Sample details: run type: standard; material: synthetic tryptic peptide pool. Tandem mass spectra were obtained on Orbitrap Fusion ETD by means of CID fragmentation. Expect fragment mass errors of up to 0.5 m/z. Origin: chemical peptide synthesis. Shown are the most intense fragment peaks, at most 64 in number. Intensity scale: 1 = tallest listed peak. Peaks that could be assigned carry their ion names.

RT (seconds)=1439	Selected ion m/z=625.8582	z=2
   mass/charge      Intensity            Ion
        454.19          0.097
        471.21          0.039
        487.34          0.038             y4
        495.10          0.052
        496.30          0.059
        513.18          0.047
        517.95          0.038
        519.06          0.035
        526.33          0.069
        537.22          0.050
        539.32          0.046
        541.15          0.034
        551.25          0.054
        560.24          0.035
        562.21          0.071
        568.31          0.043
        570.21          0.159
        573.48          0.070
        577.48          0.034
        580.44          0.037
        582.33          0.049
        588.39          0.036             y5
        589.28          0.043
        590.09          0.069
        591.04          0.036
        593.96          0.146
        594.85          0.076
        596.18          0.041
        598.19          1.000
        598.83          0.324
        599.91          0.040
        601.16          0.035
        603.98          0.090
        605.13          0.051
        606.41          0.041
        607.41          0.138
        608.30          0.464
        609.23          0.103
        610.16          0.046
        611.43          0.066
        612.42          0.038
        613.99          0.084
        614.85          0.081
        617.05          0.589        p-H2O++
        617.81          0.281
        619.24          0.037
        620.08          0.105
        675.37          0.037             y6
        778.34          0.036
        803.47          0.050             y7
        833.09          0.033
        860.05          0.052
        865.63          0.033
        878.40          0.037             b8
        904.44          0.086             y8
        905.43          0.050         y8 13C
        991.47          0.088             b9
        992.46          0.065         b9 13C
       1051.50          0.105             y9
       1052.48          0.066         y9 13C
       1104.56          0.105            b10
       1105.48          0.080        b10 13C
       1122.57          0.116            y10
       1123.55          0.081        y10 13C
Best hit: KAFTQSTNLIK
Conf.: 99%
Formula: C56H95N15O17
Theoretical neutral mass: 1249.7030 Da
Precursor mass error: -1.0 ppm
Share of listed intensity explained: 26%
Bonds covered: 10 of 10
Precursor neutral mass: 1249.702 Da
Specificity: one end was not made by the enzyme